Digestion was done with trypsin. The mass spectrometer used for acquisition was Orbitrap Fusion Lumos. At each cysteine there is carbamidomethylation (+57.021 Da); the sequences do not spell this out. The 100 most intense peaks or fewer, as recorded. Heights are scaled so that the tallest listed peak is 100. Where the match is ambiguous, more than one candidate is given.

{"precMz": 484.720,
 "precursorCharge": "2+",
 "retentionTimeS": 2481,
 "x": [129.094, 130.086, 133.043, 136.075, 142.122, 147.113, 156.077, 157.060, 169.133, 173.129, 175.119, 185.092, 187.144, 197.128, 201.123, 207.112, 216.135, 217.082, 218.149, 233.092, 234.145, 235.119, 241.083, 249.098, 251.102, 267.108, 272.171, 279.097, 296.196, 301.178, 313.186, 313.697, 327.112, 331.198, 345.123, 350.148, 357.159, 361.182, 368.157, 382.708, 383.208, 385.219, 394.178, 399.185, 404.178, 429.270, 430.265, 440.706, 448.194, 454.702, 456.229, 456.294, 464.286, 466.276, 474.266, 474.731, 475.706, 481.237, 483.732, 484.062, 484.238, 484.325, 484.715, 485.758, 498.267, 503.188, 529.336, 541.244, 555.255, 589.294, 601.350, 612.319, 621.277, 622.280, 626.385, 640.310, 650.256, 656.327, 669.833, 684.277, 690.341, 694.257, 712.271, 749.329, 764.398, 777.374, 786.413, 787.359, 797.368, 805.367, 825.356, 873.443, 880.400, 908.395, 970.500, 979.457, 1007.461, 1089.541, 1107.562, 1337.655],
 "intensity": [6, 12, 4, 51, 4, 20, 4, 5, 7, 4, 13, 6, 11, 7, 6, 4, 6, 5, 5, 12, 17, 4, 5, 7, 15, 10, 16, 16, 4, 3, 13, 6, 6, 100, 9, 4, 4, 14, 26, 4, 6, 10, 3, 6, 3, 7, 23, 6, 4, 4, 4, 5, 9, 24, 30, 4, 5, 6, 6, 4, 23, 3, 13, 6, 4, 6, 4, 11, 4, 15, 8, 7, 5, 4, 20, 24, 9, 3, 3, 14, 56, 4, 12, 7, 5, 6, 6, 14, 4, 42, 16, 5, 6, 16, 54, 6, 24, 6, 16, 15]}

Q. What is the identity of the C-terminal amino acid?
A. R = arginine.

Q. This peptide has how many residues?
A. Residue count: 8.

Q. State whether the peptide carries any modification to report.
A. None to report.

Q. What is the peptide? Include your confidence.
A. YDTDIGER, probability 0.99

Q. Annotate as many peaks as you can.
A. 136.075 (immonium Y), 175.119 (y1), 251.102 (a2), 279.097 (b2), 361.182 (y3), 394.178 (y7-H2O++), 474.266 (y4), 589.294 (y5), 690.341 (y6), 787.359 (y7-H2O), 805.367 (y7)
Probable co-eluting peptide: ITEHPSCPVVPSK, charge 3, m/z 484.25; its peaks: 147.113 (y1), 234.145 (y2), 331.198 (y3), 430.265 (y4), 481.237 (b4), 529.336 (y5), 626.385 (y6), 786.413 (y7), 825.356 (b7), 873.443 (y8), 970.500 (y9), 1107.562 (y10), 1337.655 (y12)